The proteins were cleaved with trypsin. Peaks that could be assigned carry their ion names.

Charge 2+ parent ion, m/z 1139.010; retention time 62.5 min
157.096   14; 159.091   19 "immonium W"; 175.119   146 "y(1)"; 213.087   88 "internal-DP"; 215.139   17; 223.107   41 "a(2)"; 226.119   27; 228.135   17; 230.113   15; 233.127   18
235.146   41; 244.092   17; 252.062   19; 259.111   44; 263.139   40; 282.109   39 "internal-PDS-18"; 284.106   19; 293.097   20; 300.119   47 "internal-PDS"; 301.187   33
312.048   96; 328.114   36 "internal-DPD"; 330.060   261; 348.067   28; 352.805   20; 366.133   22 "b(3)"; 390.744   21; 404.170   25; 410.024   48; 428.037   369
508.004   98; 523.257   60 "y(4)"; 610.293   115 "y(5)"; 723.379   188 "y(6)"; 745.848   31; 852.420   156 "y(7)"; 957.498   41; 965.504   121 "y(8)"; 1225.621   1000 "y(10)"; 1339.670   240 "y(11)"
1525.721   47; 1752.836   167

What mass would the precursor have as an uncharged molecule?
In daltons, 2276.005, from (m/z − 1.00728) × 2.

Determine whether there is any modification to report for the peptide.
No modification to report.

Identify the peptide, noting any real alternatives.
{"SYDPDSSWNPYLELSANYR": "high"}

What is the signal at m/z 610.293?
That peak, m/z 610.293, is y(5): the last 5 residues (SANYR), charge 1+.

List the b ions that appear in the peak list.
b3.

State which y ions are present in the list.
y1, y4, y5, y6, y7, y8, y10 and y11.

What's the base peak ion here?
m/z 1225.621 represents y(10), namely the last 10 residues (PYLELSANYR), charge 1+.